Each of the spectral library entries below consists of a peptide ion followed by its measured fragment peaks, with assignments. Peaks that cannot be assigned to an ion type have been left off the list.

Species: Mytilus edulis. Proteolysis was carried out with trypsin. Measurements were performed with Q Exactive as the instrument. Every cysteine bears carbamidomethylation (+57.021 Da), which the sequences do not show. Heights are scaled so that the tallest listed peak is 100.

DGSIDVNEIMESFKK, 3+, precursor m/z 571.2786
120.080(51) = imm F | 129.102(45) = y1-H2O | 130.085(5) = y1-NH3 | 145.060(14) = a2 | 147.112(12) = y1
173.055(30) = b2 | 173.128(35) = int. SI-CO | 187.107(42) = int. DV-CO | 201.123(9) = int. SI | 215.102(8) = int. DV
215.138(11) = int. EI-CO | 217.079(9) = int. ES | 229.118(13) = int. ID | 232.093(6) = a3 | 242.075(11) = b3-H2O
243.133(6) = int. EI | 244.093(22) = int. NE | 260.087(23) = b3 | 275.207(6) = y2 | 276.172(7) = int. FK
316.150(10) = int. SID | 355.158(5) = b4-H2O | 357.174(6) = int. NEI | 422.275(11) = y3 | 458.188(11) = int. DVNE
509.306(14) = y4 | 638.344(25) = y5 | 769.383(100) = y6 | 882.480(43) = y7 | 1011.514(11) = y8
1125.557(50) = y9
Probability: 0.99

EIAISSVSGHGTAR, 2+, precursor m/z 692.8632
110.071(11) = imm H | 157.133(7) = int. IA-CO | 175.118(18) = y1 | 185.128(5) = int. IA | 215.138(46) = a2
243.132(24) = b2 | 296.160(10) = b3-H2O | 314.169(27) = b3 | 409.240(5) = b4-H2O | 598.301(9) = y6
685.334(44) = y7 | 784.402(22) = y8 | 871.433(36) = y9 | 958.467(100) = y10 | 1071.541(25) = y11
Probability: 0.99

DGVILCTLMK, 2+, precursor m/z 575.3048
84.081(25) = imm K-NH3 | 86.097(100) = imm L/I | 88.039(9) = a1 | 129.102(26) = y1-H2O | 130.086(9) = y1-NH3
133.043(4) = imm C(cam) | 147.113(22) = y1 | 173.055(15) = b2 | 199.180(15) = int. IL-CO | 215.138(7) = int. TL
227.175(5) = int. IL | 244.128(17) = a3 | 262.085(3) = int. CT | 272.124(33) = b3 | 274.122(3) = int. LC
278.153(13) = y2 | 357.157(15) = int. LCT-H2O | 375.169(18) = int. LCT | 391.236(8) = y3 | 488.253(5) = int. ILCT
492.286(3) = y4 | 506.209(4) = int. CTLM | 652.312(29) = y5 | 765.398(34) = y6 | 878.481(31) = y7
Probability: 0.99

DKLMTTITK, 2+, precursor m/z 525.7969
74.060(7) = imm T | 84.081(89) = imm K-NH3 | 86.097(40) = imm L/I | 101.107(4) = imm K | 129.102(100) = y1-H2O
130.086(11) = y1-NH3 | 147.112(18) = y1 | 226.118(18) = b2-H2O | 227.102(3) = b2-NH3 | 230.149(5) = y2-H2O
244.128(10) = b2 | 248.160(16) = y2 | 339.201(8) = b3-H2O | 357.212(9) = b3 | 361.243(4) = y3
447.226(4) = int. LMTT | 462.290(4) = y4 | 563.336(10) = y5 | 694.377(21) = y6 | 807.461(22) = y7
Probability: 0.99

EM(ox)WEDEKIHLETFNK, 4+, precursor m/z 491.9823
147.112(35) = y1 | 159.091(100) = imm W | 213.086(11) = b2-CH4SO | 244.128(26) = y2-NH3 | 259.073(13) = b2-H2O
261.156(38) = y2 | 408.222(24) = y3 | 444.731(10) = y7(2+) | 509.268(35) = y4 | 620.302(26) = y5-H2O
638.313(34) = y5 | 751.395(25) = y6 | 888.453(29) = y7
Probability: 0.99

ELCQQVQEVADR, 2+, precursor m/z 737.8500
133.042(67) = imm C(cam) | 175.118(62) = y1 | 215.138(46) = a2 | 225.123(9) = b2-H2O | 257.124(8) = int. QQ
289.094(38) = int. CQ | 361.181(49) = y3 | 385.152(44) = b3-H2O | 403.163(10) = b3 | 417.152(12) = int. CQQ
460.250(34) = y4 | 571.280(9) = y5-H2O | 589.291(47) = y5 | 641.277(8) = b5-H2O | 699.334(9) = y6-H2O
700.321(9) = y6-NH3 | 717.348(90) = y6 | 816.420(100) = y7 | 927.448(30) = y8-NH3 | 944.479(80) = y8
1055.495(10) = y9-NH3 | 1072.532(71) = y9 | 1232.578(39) = y10
Probability: 0.99